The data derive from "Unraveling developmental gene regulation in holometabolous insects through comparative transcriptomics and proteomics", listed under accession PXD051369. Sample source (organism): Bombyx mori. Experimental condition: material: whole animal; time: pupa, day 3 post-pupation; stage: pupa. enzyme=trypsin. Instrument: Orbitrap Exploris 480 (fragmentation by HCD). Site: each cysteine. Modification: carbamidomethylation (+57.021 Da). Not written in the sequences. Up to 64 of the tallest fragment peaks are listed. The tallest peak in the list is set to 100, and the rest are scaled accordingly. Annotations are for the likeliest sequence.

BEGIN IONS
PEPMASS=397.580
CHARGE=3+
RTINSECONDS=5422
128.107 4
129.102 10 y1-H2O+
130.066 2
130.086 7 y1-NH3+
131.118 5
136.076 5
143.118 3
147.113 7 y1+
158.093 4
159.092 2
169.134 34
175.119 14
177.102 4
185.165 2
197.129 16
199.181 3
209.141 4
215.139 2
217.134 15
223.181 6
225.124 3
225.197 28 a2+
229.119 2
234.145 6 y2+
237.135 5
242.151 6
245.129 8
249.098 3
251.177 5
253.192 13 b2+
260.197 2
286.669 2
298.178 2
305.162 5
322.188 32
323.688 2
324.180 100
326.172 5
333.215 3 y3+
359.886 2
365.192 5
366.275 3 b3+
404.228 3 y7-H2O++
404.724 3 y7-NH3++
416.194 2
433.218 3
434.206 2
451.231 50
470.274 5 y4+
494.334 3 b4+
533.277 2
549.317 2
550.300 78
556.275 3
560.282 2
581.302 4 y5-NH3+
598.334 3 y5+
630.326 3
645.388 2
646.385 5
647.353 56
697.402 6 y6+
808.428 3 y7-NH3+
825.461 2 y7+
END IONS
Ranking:
1. [+26.0157]-LLLQVQHVSK [40%]
2. [+26.0157]-LILQVQHVSK [30%]
These differ only by I and L, which have the same mass.